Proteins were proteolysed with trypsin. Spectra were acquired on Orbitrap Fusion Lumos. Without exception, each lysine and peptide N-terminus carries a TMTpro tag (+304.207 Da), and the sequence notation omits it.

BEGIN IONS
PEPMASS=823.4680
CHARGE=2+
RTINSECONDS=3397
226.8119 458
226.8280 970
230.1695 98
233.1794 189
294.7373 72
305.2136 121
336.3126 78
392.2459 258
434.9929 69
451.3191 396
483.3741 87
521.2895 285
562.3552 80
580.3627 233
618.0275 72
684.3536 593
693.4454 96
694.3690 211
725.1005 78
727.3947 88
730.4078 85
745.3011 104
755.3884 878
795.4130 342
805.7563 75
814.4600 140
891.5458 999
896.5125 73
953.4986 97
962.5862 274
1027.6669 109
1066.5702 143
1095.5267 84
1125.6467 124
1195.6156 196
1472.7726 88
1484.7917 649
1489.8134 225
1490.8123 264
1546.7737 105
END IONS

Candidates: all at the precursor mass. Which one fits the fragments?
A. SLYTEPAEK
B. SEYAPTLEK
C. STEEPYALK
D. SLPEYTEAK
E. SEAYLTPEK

Answer: B, SEYAPTLEK. Matched fragment ions of the b and y series: 5 for A, 12 for B, 3 for C, 3 for D and 9 for E.

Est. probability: 0.99
What each peak is:
* 451.32 = y1
* 580.36 = y2
* 693.45 = y3
* 891.55 = y5
* 962.59 = y6
* 1125.65 = y7
* 392.25 = b1
* 521.29 = b2
* 684.35 = b3
* 755.39 = b4
* 1066.57 = b7
* 1195.62 = b8
* 562.36 = y2-H2O
* 727.39 = a4
* 814.46 = p-H2O^2
* 305.21 = cleaved tag